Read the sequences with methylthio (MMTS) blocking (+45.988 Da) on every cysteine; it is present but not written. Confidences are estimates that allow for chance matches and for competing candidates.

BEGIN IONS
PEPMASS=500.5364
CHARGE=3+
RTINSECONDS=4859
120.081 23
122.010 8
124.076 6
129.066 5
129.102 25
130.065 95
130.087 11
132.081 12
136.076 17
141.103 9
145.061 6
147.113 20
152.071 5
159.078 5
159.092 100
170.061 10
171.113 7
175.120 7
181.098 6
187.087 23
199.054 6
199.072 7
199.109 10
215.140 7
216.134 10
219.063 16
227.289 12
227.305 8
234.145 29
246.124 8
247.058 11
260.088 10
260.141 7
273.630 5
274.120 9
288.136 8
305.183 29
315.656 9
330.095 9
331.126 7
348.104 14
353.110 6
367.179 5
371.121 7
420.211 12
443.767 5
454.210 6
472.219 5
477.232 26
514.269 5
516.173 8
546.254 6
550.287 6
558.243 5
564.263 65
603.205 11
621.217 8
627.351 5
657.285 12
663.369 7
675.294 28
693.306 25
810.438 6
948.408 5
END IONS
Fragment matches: {"a1": 122.010, "y1-H2O": 129.102, "y1-NH3": 130.087, "int. SG": 145.061, "y1": 147.113, "int. AS": 159.078, "imm W": 159.092, "int. PT-CO": 171.113, "int. PT-H2O": 181.098, "int. PT": 199.109, "y2-H2O": 216.134, "a2": 219.063, "y2": 234.145, "b2": 247.058, "int. SGD": 260.088, "int. TW-CO": 260.141, "y6-H2O++": 273.630, "y6-NH3++": 274.120, "int. TW": 288.136, "y3": 305.183, "b3-H2O": 330.095, "int. SGDA": 331.126, "b3": 348.104, "y4": 420.211, "int. PTWS": 472.219, "y5": 477.232, "b4-H2O": 516.173, "y6-H2O": 546.254, "y6": 564.263, "b5-H2O": 603.205, "b5": 621.217, "y7-H2O": 675.294, "y7": 693.306, "y9-H2O": 948.408}
Leading candidate: CPTWSWESGDASK
Confidence: 0.99
Not ruled out: none
Modifications: only the fixed ones; Formula: C64H90N16O22S2; Precursor error: +1.1 ppm; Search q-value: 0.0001

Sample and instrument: The sample was obtained from Arabidopsis thaliana. Digestion: trypsin. Instrument = Orbitrap Exploris 480; fragmentation = HCD.